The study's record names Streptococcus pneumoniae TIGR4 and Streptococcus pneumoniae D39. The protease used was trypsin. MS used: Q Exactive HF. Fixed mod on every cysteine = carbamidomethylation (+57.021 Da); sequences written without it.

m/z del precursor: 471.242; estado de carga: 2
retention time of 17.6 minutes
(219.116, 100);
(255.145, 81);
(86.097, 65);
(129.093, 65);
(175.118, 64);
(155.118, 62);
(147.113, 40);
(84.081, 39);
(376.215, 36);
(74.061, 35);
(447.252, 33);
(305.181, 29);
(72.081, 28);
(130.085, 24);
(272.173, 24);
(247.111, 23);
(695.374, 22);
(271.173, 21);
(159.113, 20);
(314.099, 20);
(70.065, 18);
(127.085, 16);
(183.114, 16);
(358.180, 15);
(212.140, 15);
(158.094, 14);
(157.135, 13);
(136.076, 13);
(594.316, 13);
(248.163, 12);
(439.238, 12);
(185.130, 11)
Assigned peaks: y1 +K = 147.113; y2 +T = 248.163; y3 +G = 305.181; y4 +A = 376.215; y5 +A = 447.252; y6 +F = 594.316; y7 +T = 695.374; b2 +M(ox)V = 247.111; y1-NH3 = 130.085; b2-CH4SO = 183.114; a2 = 219.116; parent-CH4SO++ = 439.238; Imm-V = 72.081; Imm-T = 74.061; Imm-K-NH3 = 84.081
Putative peptide: M(ox)VTFAAGTK, probability 99%
Molecular formula: C41H68N10O13S
Intensity explained: 46%
Backbone bonds with an ion: 7 of 8
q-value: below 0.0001
Protein match: Asparagine--tRNA ligase (asnS, Q04JK7)
Measured neutral mass: 940.469 Da